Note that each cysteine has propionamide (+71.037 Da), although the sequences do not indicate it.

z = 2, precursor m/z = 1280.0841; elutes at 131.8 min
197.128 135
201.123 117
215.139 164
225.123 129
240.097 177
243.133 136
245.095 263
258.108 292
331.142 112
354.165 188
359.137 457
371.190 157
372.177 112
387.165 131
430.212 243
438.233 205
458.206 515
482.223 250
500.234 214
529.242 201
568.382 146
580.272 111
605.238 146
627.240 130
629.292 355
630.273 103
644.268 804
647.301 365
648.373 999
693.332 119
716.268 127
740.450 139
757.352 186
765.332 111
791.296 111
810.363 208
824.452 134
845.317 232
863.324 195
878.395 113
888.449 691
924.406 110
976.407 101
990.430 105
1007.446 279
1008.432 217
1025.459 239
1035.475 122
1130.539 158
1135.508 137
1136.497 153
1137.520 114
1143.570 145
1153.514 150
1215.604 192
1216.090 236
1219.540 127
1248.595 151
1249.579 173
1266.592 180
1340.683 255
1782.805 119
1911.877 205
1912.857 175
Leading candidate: EIEQFYNTQIEEM[Oxidation]PM[Oxidation]NVADLI
Confidence: firm, 99%
Not ruled out: none in contention
Calculated mass: 2558.1557 Da
Precursor error: -0.8 ppm
Matched intensity: 54%
Backbone bonds with an ion: 11 of 20
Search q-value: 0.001
Source protein: RNA helicase (PANT1444_LOCUS18692, A0A6T7TRS1)
Location: 375-395
Residues the ladder does not order: E1-I2, P14-I21
Annotated peaks:
- 888.449: y8
- 1035.475: y9
- 1912.857: y16
- 243.133: b2
- 372.177: b3
- 500.234: b4
- 647.301: b5
- 810.363: b6
- 924.406: b7
- 1025.459: b8
- 1153.514: b9
- 1266.592: b10
- 824.452: y8-CH4SO
- 225.123: b2-H2O
- 354.165: b3-H2O
- 482.223: b4-H2O
- 629.292: b5-H2O
- 630.273: b5-NH3
- 1007.446: b8-H2O
- 1008.432: b8-NH3
- 1135.508: b9-H2O
- 1136.497: b9-NH3
- 1248.595: b10-H2O
- 1249.579: b10-NH3
- 215.139: a2
- 359.137: PM[Oxidation]N internal
- 371.190: IEQ internal
- 458.206: PM[Oxidation]NV internal
- 529.242: PM[Oxidation]NVA internal
- 644.268: PM[Oxidation]NVAD internal

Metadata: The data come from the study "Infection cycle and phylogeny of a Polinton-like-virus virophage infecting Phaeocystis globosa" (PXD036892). Recorded for this sample: method: Q Exactive HF. Peptides were generated by digestion with trypsin. Fragmentation was done with HCD.